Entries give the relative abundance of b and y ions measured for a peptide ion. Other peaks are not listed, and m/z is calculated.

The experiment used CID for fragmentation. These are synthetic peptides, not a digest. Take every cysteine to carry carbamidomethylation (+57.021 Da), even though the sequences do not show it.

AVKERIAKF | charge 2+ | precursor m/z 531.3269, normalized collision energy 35
166.086 (0.69) y1
171.113 (1.84) b2
292.679 (0.02) b5(2+)
294.181 (6.07) y2
299.208 (1.20) b3
317.705 (0.07) y5(2+)
349.221 (0.41) b6(2+)
365.218 (2.41) y3
382.227 (0.36) y6(2+)
384.740 (2.24) b7(2+)
428.250 (5.28) b4
446.274 (41.75) y7(2+)
448.787 (100.00) b8(2+)
478.302 (2.12) y4
495.808 (6.96) y8(2+)
584.352 (2.94) b5
634.404 (7.03) y5
697.436 (5.92) b6
763.446 (12.92) y6
768.473 (22.07) b7
891.541 (10.50) y7
896.568 (2.02) b8

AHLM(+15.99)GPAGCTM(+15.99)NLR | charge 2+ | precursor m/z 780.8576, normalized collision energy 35
288.203 (3.70) y2
322.187 (44.56) b3
376.181 (1.11) b8(2+)
402.246 (5.61) y3
434.194 (1.76) y7(2+)
456.197 (2.27) b9(2+)
469.223 (31.93) b4
518.239 (7.31) y9(2+)
526.244 (22.05) b5
546.750 (13.28) y10(2+)
549.281 (6.59) y4
580.238 (2.66) b11(2+)
620.268 (6.90) y11(2+)
623.297 (8.99) b6
637.260 (6.15) b12(2+)
650.329 (16.75) y5
676.810 (58.40) y12(2+)
694.334 (24.98) b7
745.339 (38.50) y13(2+)
751.356 (25.56) b8
810.360 (9.29) y6
867.381 (35.35) y7
911.386 (8.65) b9
938.418 (6.09) y8
1012.434 (2.76) b10
1035.471 (53.17) y9
1092.492 (100.00) y10
1159.469 (4.79) b11
1239.528 (53.56) y11
1273.512 (4.43) b12
1352.612 (50.39) y12
1386.596 (14.16) b13

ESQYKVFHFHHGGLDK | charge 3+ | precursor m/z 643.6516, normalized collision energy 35
217.082 (1.18) b2
245.137 (1.20) y5(2+)
262.140 (4.47) y2
313.666 (5.54) y6(2+)
345.140 (2.52) b3
368.187 (0.66) b6(2+)
375.224 (1.37) y3
382.196 (12.56) y7(2+)
432.245 (3.97) y4
455.730 (22.89) y8(2+)
489.267 (18.15) y5
508.204 (3.33) b4
510.251 (8.08) b8(2+)
524.260 (16.60) y9(2+)
583.785 (13.51) b9(2+)
597.794 (14.47) y10(2+)
626.326 (100.00) y6
647.328 (5.04) y11(2+)
652.315 (4.78) b10(2+)
711.375 (36.18) y12(2+)
720.844 (13.49) b11(2+)
735.367 (4.48) b6
749.355 (2.40) b12(2+)
763.385 (27.05) y7
777.865 (1.17) b13(2+)
792.907 (38.04) y13(2+)
834.408 (14.90) b14(2+)
882.436 (2.07) b7
891.921 (95.02) b15(2+)
900.452 (12.78) y15(2+)
910.453 (11.29) y8
1019.495 (9.03) b8
1047.512 (1.39) y9
1166.563 (4.32) b9
1194.580 (0.55) y10
1293.649 (0.33) y11
1303.622 (1.11) b10
1440.681 (0.11) b11

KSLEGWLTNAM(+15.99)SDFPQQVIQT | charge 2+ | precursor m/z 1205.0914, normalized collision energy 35
361.208 (2.34) y3
458.261 (5.59) b4
460.277 (1.93) y4
515.282 (2.89) b5
588.335 (4.58) y5
624.308 (0.23) b11(2+)
701.362 (20.28) b6
716.394 (2.16) y6
725.338 (0.48) b13(2+)
798.872 (2.04) b14(2+)
813.446 (62.01) y7
814.446 (62.70) b7
847.398 (0.99) b15(2+)
911.427 (3.45) b16(2+)
915.493 (27.91) b8
960.515 (41.04) y8
975.457 (13.68) b17(2+)
1024.991 (65.58) b18(2+)
1029.536 (21.59) b9
1075.542 (4.45) y9
1100.573 (22.66) b10
1145.562 (71.09) b20(2+)
1162.574 (12.15) y10
1247.609 (27.86) b11
1309.609 (10.08) y11
1334.641 (8.80) b12
1380.646 (12.16) y12
1449.668 (42.24) b13
1494.689 (12.39) y13
1595.737 (19.48) y14
1596.736 (100.00) b14
1693.789 (2.67) b15
1708.821 (8.69) y15
1821.848 (9.75) b16
1894.900 (1.76) y16
1949.906 (8.48) b17
1951.922 (8.15) y17

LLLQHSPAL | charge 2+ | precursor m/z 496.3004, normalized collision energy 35
203.139 (3.29) y2
227.175 (19.10) b2
300.192 (13.32) y3
303.192 (0.54) b5(2+)
340.259 (4.87) b3
383.216 (26.86) y7(2+)
387.224 (9.59) y4
395.235 (10.41) b7(2+)
430.753 (100.00) b8(2+)
439.758 (26.05) y8(2+)
468.318 (84.77) b4
524.283 (5.51) y5
605.377 (4.48) b5
652.341 (9.19) y6
692.409 (19.47) b6
765.425 (59.38) y7
789.462 (1.60) b7
860.499 (25.22) b8
878.509 (6.16) y8

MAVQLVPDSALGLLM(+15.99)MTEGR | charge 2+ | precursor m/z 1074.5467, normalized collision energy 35
302.153 (0.10) b3
361.183 (0.35) y3
430.212 (1.01) b4
462.231 (0.92) y4
543.296 (5.53) b5
593.271 (1.73) y5
604.312 (0.31) y11(2+)
642.364 (17.35) b6
647.828 (0.25) y12(2+)
705.342 (0.14) y13(2+)
739.417 (0.43) b7
740.307 (3.69) y6
753.868 (1.16) y14(2+)
803.402 (1.44) y15(2+)
853.391 (7.12) y7
854.444 (1.61) b8
859.944 (0.64) y16(2+)
923.974 (3.71) y17(2+)
941.476 (2.38) b9
966.475 (5.10) y8
973.508 (3.23) y18(2+)
1009.026 (1.22) y19(2+)
1012.513 (3.36) b10
1023.496 (15.53) y9
1125.597 (7.23) b11
1136.580 (5.16) y10
1182.619 (6.32) b12
1207.617 (3.10) y11
1294.649 (3.99) y12
1295.703 (4.08) b13
1408.787 (3.23) b14
1409.676 (2.64) y13
1506.729 (100.00) y14
1555.822 (1.09) b15
1605.797 (9.19) y15
1686.863 (1.35) b16
1718.882 (2.90) y16
1787.910 (0.87) b17
1846.940 (0.35) y17
1916.953 (1.35) b18
1973.974 (0.33) b19

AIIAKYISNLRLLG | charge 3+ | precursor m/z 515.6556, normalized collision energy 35
185.128 (5.66) b2
189.123 (0.30) y2
249.176 (0.16) b5(2+)
286.200 (0.18) y5(2+)
298.213 (2.02) b3
302.207 (0.50) y3
330.708 (0.15) b6(2+)
343.221 (0.62) y6(2+)
369.250 (1.32) b4
386.737 (2.03) y7(2+)
387.250 (2.03) b7(2+)
430.766 (0.54) b8(2+)
443.279 (0.96) y8(2+)
458.309 (2.89) y4
487.787 (5.70) b9(2+)
497.345 (3.50) b5
524.811 (0.20) y9(2+)
544.329 (0.80) b10(2+)
571.393 (1.15) y5
588.859 (3.54) y10(2+)
622.380 (1.10) b11(2+)
624.377 (11.82) y11(2+)
660.408 (0.60) b6
678.922 (7.45) b12(2+)
680.919 (100.00) y12(2+)
685.436 (1.62) y6
735.464 (7.87) b13(2+)
737.461 (0.48) y13(2+)
772.468 (1.44) y7
773.492 (1.80) b7
860.524 (0.38) b8
885.552 (0.10) y8
974.567 (0.49) b9
1048.615 (0.08) y9

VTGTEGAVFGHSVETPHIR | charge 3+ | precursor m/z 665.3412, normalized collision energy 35
201.123 (2.83) b2
213.135 (1.07) y3(2+)
258.145 (0.68) b3
261.661 (0.74) y4(2+)
288.203 (0.46) y2
312.185 (0.76) y5(2+)
359.193 (1.85) b4
376.706 (0.46) y6(2+)
425.262 (0.90) y3
426.240 (0.73) y7(2+)
488.235 (4.39) b5
522.315 (5.14) y4
528.759 (0.54) b11(2+)
538.286 (2.86) y9(2+)
566.797 (6.69) y10(2+)
572.275 (3.06) b12(2+)
616.294 (2.33) b7
621.809 (5.28) b13(2+)
623.362 (5.32) y5
640.331 (13.16) y11(2+)
686.331 (1.86) b14(2+)
689.865 (7.67) y12(2+)
715.362 (1.89) b8
725.383 (4.86) y13(2+)
736.854 (3.05) b15(2+)
752.405 (6.18) y6
753.894 (31.62) y14(2+)
785.381 (0.28) b16(2+)
818.416 (16.55) y15(2+)
851.473 (1.46) y7
862.430 (1.64) b9
868.939 (10.40) y16(2+)
897.450 (100.00) y17(2+)
910.452 (2.40) b18(2+)
919.452 (0.69) b10
938.505 (3.30) y8
947.974 (22.22) y18(2+)
1056.511 (0.50) b11
1075.564 (0.64) y9
1132.586 (0.54) y10
1143.543 (0.12) b12
1242.611 (0.40) b13
1279.654 (0.53) y11
1449.760 (0.07) y13

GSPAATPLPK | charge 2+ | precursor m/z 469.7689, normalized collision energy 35
145.061 (0.20) b2
147.113 (0.10) y1
242.114 (0.29) b3
244.166 (1.64) y2
313.151 (2.20) b4
349.216 (0.09) y7(2+)
357.250 (0.12) y3
384.188 (4.05) b5
397.742 (100.00) y8(2+)
441.258 (0.15) y9(2+)
454.302 (2.05) y4
485.235 (1.56) b6
555.350 (5.38) y5
582.288 (0.07) b7
626.387 (3.95) y6
695.372 (1.84) b8
697.424 (1.38) y7
792.425 (0.16) b9
794.477 (1.36) y8

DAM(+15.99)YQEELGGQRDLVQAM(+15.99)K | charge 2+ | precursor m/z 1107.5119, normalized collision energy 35
334.107 (0.84) b3
365.185 (6.42) y3
493.244 (16.76) y4
497.170 (2.64) b4
552.795 (0.67) y9(2+)
581.306 (0.69) y10(2+)
592.312 (13.70) y5
625.229 (1.91) b5
666.359 (0.76) y12(2+)
705.396 (31.59) y6
730.880 (4.33) y13(2+)
754.271 (6.45) b6
755.317 (3.42) b13(2+)
795.401 (2.64) y14(2+)
811.859 (5.18) b14(2+)
820.423 (7.98) y7
859.431 (5.25) y15(2+)
861.394 (6.18) b15(2+)
883.314 (12.79) b7
925.423 (9.52) b16(2+)
940.962 (14.62) y16(2+)
960.941 (18.73) b17(2+)
976.524 (11.54) y8
996.398 (10.63) b8
1014.480 (14.36) y17(2+)
1049.998 (100.00) y18(2+)
1053.419 (13.60) b9
1161.604 (13.45) y10
1218.626 (38.18) y11
1238.499 (1.58) b11
1331.710 (33.72) y12
1394.600 (17.46) b12
1460.753 (20.75) y13
1509.627 (56.64) b13
1589.795 (10.68) y14
1622.712 (20.73) b14
1717.854 (3.33) y15
1721.780 (76.12) b15
1849.839 (34.45) b16
1880.917 (0.86) y16
1920.876 (23.13) b17

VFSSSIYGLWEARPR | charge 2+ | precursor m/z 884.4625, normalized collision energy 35
247.144 (1.76) b2
272.172 (22.45) y2
334.176 (9.64) b3
421.208 (3.22) b4
428.273 (15.56) y3
464.262 (7.60) y7(2+)
492.772 (16.56) y8(2+)
499.310 (100.00) y4
508.240 (17.58) b5
574.304 (40.72) y9(2+)
621.324 (32.28) b6
628.353 (31.91) y5
630.846 (38.99) y10(2+)
674.362 (30.15) y11(2+)
717.878 (24.28) y12(2+)
761.394 (96.14) y13(2+)
784.388 (34.01) b7
797.407 (90.67) b14(2+)
814.432 (58.40) y6
834.928 (86.43) y14(2+)
841.409 (46.90) b8
927.516 (17.47) y7
954.493 (12.07) b9
984.537 (56.93) y8
1140.572 (17.54) b10
1147.601 (48.32) y9
1260.685 (11.24) y10
1269.615 (20.65) b11
1347.717 (10.78) y11
1434.749 (4.63) y12
1496.753 (60.21) b13
1521.781 (8.12) y13
1593.806 (27.15) b14